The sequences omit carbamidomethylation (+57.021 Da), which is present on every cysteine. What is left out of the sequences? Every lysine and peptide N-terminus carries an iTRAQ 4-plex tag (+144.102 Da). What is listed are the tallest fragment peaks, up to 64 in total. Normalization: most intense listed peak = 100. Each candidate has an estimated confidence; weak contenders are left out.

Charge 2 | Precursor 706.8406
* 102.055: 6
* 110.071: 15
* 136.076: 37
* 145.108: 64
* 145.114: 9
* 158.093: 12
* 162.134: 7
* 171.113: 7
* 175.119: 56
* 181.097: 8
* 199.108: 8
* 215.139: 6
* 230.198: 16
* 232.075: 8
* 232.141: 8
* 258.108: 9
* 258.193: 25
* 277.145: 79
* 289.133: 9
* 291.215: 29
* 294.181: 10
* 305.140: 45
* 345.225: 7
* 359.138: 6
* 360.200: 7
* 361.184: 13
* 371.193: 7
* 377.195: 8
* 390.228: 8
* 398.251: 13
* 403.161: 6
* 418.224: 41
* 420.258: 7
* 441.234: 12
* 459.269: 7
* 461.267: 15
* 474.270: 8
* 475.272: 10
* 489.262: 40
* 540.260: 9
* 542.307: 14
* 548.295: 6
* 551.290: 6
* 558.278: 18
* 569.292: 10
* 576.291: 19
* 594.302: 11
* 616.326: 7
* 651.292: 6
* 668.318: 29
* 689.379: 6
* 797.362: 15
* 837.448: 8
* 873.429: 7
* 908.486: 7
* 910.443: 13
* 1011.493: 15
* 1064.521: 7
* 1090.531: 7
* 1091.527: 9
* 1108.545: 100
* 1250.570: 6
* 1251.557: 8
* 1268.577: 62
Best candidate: CPTLEQYAMR
ID confidence: firm, 99%
Chemical formula: C57[13C]3H97N16[15N]O18S2
Monoisotopic mass: 1411.6710 Da
Intensity explained: 55%
Protein match: T-complex protein 1 subunit epsilon (Cct5, P80316)
Residues: 440-449
Protein's organism: Mus musculus
Precursor neutral mass: 1411.667 Da
Order not fixed by the main ion series: A8-M9
Annotation:
* 102.055: 6 (immonium E)
* 110.071: 15 (?)
* 136.076: 37 (immonium Y)
* 145.108: 64 (intact tag)
* 145.114: 9 (?)
* 158.093: 12 (y1-NH3+)
* 162.134: 7 (?)
* 171.113: 7 (int(PT-CO))
* 175.119: 56 (y1+)
* 181.097: 8 (int(PT-H2O))
* 199.108: 8 (int(PT))
* 215.139: 6 (int(TL))
* 230.198: 16 (?)
* 232.075: 8 (?)
* 232.141: 8 (?)
* 258.108: 9 (int(EQ))
* 258.193: 25 (?)
* 277.145: 79 (a1+)
* 289.133: 9 (y2-NH3+)
* 291.215: 29 (?)
* 294.181: 10 (?)
* 305.140: 45 (b1+)
* 345.225: 7 (?)
* 359.138: 6 (?)
* 360.200: 7 (?)
* 361.184: 13 (?)
* 371.193: 7 (int(LEQ))
* 377.195: 8 (y3+)
* 390.228: 8 (?)
* 398.251: 13 (?)
* 403.161: 6 (?)
* 418.224: 41 (?)
* 420.258: 7 (?)
* 441.234: 12 (int(PTLE))
* 459.269: 7 (?)
* 461.267: 15 (?)
* 474.270: 8 (?)
* 475.272: 10 (?)
* 489.262: 40 (?)
* 540.260: 9 (y4+)
* 542.307: 14 (?)
* 548.295: 6 (?)
* 551.290: 6 (?)
* 558.278: 18 (?)
* 569.292: 10 (int(PTLEQ))
* 576.291: 19 (?)
* 594.302: 11 (?)
* 616.326: 7 (b4+)
* 651.292: 6 (y5-NH3+)
* 668.318: 29 (y5+)
* 689.379: 6 (?)
* 797.362: 15 (y6+)
* 837.448: 8 (?)
* 873.429: 7 (b6+)
* 908.486: 7 (?)
* 910.443: 13 (y7+)
* 1011.493: 15 (y8+)
* 1064.521: 7 (?)
* 1090.531: 7 (y9-H2O+)
* 1091.527: 9 (y9-NH3+)
* 1108.545: 100 (y9+)
* 1250.570: 6 (?)
* 1251.557: 8 (?)
* 1268.577: 62 (?)

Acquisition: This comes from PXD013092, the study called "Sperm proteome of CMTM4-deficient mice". Sample species: Mus musculus. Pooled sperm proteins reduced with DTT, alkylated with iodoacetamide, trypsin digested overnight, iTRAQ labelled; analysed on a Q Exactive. Sample conditions: material: sperm; itraq mix: Cmtm4 knockout and wild type. Digestion of the proteins employed trypsin. Note that the instrument was Q Exactive.